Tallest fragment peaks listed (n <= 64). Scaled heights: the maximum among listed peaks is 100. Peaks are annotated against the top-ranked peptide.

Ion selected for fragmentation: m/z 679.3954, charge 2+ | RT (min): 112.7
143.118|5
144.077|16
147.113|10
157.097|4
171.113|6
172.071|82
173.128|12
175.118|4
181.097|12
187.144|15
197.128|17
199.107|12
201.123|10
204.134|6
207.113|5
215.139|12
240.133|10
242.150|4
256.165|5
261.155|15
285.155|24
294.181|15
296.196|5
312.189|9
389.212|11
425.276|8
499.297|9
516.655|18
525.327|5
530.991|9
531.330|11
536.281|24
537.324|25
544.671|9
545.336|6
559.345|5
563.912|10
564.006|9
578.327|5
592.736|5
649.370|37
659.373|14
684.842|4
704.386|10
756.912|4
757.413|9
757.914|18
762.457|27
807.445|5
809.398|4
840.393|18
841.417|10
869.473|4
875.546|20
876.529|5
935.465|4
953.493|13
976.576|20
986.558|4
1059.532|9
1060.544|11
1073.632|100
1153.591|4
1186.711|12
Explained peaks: [(147.113, "y1+ +K"), (204.134, "y2+ +G"), (261.155, "y3+ +G"), (389.212, "y4+ +Q"), (536.281, "y5+ +F"), (649.370, "y6+ +L"), (762.457, "y7+ +I"), (875.546, "y8+ +L"), (976.576, "y9+ +T"), (1073.632, "y10+ +P"), (537.324, "y10++"), (1186.711, "y11+ +L"), (172.071, "b1+ +(+43.01)-Q"), (285.155, "b2+ +L"), (578.327, "b5-H2O+"), (144.077, "a1+"), (171.113, "int PT-CO"), (181.097, "int PT-H2O"), (187.144, "int TL-CO"), (197.128, "int TL-H2O"), (199.107, "int PT"), (215.139, "int TL"), (294.181, "int LPT-H2O"), (312.189, "int LPT"), (425.276, "int LPTL")]
Putative IDs:
#1 (+43.01)-QLPTLILFQGGK (firm)
Chemical formula: C63H104N16O17 | Calculated monoisotopic mass: 1356.7765 Da | Precursor mass error: -0.2 ppm | Share of listed intensity explained: 63% | Bond coverage: 11 of 11 | Source protein: Thioredoxin-related transmembrane protein 2 (TMX2, Q9Y320) | Residues: 216-227 | Measured neutral mass: 1356.776 Da | Order not shown by the fragments: none

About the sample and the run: Biological source: Homo sapiens. The protein sample was treated with trypsin for digestion. Fragmentation was done with HCD.